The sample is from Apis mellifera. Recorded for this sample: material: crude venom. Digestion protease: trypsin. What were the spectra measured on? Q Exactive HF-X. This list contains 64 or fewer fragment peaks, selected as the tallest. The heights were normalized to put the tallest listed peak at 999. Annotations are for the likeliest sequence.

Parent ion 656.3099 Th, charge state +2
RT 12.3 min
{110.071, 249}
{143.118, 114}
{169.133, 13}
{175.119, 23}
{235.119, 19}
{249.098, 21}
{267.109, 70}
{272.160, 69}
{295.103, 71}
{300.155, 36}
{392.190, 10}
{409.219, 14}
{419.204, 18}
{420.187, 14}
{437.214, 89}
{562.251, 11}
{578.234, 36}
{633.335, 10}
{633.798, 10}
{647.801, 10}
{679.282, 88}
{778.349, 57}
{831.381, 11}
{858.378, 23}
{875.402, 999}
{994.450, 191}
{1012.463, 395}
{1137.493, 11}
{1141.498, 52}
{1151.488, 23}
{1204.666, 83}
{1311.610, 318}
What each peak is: y8 at 875.402 | y9 at 1012.463 | p at 1311.610 | imm H at 110.071 | y9-H2O at 994.450 | a1 at 143.118 | b3 at 437.214 | y6 at 679.282 | internal EH at 267.109 | a2 at 272.160 | y7 at 778.349 | y10 at 1141.498 | y5 at 578.234 | b2 at 300.155 | y8-NH3 at 858.378 | y1 at 175.119 | internal EH-H2O at 249.098 | internal HP at 235.119 | b3-H2O at 419.204 | a3 at 409.219 | b10 at 1137.493 | y10-H2O^2+ at 562.251 | b5 at 633.335 | p-NH3^2+ at 647.801
Candidate sequences:
- [Carbamidomethyl]-LEHPVTGC[Carbamidomethyl]GER: 75%
- LE[Carbamidomethyl]HPVTGC[Carbamidomethyl]GER: 10%
- something unlisted: 15%
The peaks do not settle the modification site.
Precursor neutral mass: 1310.605 Da